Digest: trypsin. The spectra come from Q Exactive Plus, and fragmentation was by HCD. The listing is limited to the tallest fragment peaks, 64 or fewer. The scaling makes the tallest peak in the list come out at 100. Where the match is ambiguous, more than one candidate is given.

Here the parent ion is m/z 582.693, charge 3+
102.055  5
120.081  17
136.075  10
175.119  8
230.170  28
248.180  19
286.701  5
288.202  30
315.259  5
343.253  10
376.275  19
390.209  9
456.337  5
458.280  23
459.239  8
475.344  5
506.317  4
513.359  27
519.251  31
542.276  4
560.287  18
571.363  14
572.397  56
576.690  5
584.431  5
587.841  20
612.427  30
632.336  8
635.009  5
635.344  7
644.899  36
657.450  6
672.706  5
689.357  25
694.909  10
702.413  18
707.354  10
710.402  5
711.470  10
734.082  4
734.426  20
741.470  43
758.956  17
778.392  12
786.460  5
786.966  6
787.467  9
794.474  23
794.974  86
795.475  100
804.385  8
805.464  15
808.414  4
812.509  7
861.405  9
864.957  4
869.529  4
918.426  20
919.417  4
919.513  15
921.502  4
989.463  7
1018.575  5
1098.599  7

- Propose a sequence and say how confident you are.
  - (tmt)-LDLYANVRPVK(tmt) - very high, 99%

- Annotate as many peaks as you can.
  {"imm Y": 136.075, "cleaved tag": 230.170, "y3(2+)": 286.701, "a1": 315.259, "b1": 343.253, "y1": 376.275, "b2": 458.280, "y2": 475.344, "b3": 571.363, "y3": 572.397, "parent-18(3+)": 576.690, "b8(2+)": 587.841, "y9(2+)": 644.899, "y10(2+)": 702.413, "y4-17": 711.470, "b4": 734.426, "b5": 805.464, "b6": 919.513, "b7": 1018.575}